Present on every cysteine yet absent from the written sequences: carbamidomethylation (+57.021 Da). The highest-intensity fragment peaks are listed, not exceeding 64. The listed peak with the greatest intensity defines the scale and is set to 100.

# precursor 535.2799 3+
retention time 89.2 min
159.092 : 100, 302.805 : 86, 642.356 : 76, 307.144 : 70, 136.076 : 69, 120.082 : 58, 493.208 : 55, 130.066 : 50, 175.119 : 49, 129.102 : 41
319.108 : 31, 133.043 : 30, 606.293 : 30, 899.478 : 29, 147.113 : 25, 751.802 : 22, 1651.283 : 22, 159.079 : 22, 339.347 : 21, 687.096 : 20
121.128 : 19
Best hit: RIGVTDWAVLGECK
Confidence: 0.90
Mods: only the fixed ones
Molecular formula: C70H114N20O21S
Monoisotopic mass: 1602.8188 Da
Mass error: -0.6 ppm
Share of listed intensity explained: 49%
Bonds covered: 6 of 13
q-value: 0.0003
Protein: Isoleucine--tRNA ligase (ileS, B4F2T5)
Taxon: Proteus mirabilis
Measured neutral mass: 1602.818 Da
Stretches of unproven order: R1-D6, W7-A8, G11-E12
Ions assigned:
  147.113 y1
  307.144 y2
  493.208 y4
  606.293 y5
  642.356 b6
  899.478 b8
  129.102 y1-H2O
  133.043 imm(C(cam))
  159.092 imm(W)

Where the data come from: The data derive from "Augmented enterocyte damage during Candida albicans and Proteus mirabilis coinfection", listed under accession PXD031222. The study's record names Candida albicans and Proteus mirabilis HI4320. Sample conditions: strain: HI4320; medium: KBM cell culture medium; treatment: none (unconditioned medium); time: 5 h. The protein sample was treated with trypsin for digestion. Acquired on Q Exactive HF.